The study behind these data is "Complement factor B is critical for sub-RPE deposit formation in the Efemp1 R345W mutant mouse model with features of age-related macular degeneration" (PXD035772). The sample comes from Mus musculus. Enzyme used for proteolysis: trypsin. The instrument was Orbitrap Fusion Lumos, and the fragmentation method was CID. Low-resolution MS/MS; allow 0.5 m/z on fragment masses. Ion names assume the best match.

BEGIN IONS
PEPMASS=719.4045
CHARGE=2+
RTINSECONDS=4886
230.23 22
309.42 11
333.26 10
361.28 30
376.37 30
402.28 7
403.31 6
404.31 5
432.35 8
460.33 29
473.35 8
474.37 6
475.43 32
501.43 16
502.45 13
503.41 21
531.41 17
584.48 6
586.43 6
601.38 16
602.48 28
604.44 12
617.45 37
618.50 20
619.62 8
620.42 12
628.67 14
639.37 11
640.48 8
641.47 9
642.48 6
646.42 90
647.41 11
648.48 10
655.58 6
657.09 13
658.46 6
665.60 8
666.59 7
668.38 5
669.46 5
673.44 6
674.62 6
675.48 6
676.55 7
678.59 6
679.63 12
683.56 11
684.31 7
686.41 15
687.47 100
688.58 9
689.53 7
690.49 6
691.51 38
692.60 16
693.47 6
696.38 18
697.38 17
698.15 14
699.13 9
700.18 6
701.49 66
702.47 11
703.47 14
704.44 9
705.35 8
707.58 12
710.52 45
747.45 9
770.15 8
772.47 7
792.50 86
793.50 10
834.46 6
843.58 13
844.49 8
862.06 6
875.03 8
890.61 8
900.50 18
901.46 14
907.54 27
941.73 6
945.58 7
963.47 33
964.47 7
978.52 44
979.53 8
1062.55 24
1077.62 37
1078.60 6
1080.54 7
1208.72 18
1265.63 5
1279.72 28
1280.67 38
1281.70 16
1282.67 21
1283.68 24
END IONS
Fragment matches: y(1) +K(tmt) (376.37), y(2) +V (475.43), y(3) +E (604.44), y(4) +S (691.51), y(5) +T (792.50), y(6) +D (907.54), y(7) +A (978.52), y(8) +V (1077.62), b(1) +(tmt)-M (361.28), b(2) +V (460.33), b(3) +A (531.41), b(4) +D (646.42), b(5) +T (747.45), b(6) +S (834.46), b(7) +E (963.47), b(8) +V (1062.55), y(3)-H2O (586.43), y(4)-H2O (673.44), b(7)-H2O (945.58), a(1) (333.26), a(2) (432.35), a(3) (503.41), parent-H2O 2+ (710.52), b(4) isotope (647.41), y(4) isotope (692.60), y(5) isotope (793.50), b(7) isotope (964.47), y(7) isotope (979.53), y(8) isotope (1078.60)
ID: (tmt)-MVADTSEVK(tmt)
ID confidence: 99%
Other contenders: nothing close
Modified residues: a TMT 6/10/11-plex tag on the N-terminus and a TMT 6/10/11-plex tag on K9 | Protein's organism: Mus musculus | Precursor neutral mass: 1436.794 Da | Order taken from the database: none